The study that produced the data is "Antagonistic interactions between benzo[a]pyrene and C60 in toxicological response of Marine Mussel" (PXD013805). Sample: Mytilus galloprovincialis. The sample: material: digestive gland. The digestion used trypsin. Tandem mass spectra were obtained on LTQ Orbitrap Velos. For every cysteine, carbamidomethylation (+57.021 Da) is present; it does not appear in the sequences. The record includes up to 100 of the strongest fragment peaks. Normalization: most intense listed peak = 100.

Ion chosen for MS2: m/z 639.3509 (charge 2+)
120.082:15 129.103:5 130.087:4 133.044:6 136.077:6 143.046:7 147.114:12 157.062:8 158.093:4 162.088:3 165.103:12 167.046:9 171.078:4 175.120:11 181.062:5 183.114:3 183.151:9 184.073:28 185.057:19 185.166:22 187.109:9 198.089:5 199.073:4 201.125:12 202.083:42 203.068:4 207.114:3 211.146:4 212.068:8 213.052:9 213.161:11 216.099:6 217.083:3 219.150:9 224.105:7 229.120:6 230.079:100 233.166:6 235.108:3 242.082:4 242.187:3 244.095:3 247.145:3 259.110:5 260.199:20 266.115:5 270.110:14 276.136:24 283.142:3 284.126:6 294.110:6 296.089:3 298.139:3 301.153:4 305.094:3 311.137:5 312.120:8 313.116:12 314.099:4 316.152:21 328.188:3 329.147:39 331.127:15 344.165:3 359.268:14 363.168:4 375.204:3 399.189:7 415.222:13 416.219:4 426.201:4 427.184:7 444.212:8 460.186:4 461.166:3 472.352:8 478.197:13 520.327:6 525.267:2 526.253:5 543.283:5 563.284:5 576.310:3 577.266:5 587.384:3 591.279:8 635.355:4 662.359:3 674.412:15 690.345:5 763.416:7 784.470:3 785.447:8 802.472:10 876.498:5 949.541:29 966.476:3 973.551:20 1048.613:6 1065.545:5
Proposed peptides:
1) NDVFQSDIVLK (0.99)
Modifications: none; Molecular formula: C57H92N14O19; Monoisotopic mass: 1276.6663 Da; Precursor error: +16.4 ppm; Bond coverage: 9 of 10; Protein's organism: Mytilus galloprovincialis; Neutral mass: 1276.687 Da; Residues the ladder does not order: N1-D2
What each peak is: b2 = 230.08 | a2 = 202.08 | b3 = 329.15 | y8 = 949.54 | int. SDI = 316.15 | y2 = 260.20 | imm(F) = 120.08 | y6 = 674.41 | int. QSD = 331.13 | y3 = 359.27 | int. FQSD = 478.20 | int. SDIV = 415.22 | y1 = 147.11 | int. QSD-18 = 313.12 | y7 = 802.47 | b2-17 = 213.05 | y4 = 472.35 | b3-17 = 312.12 | b2-18 = 212.07 | y7-17 = 785.45 | int. QSDI = 444.21 | y9 = 1048.61 | b3-18 = 311.14 | y1-18 = 129.10 | a3 = 301.15 | y1-17 = 130.09 | int. FQS = 363.17 | int. DIV = 328.19 | y5 = 587.38 | int. VFQ = 375.20 | y2-18 = 242.19 | y7-18 = 784.47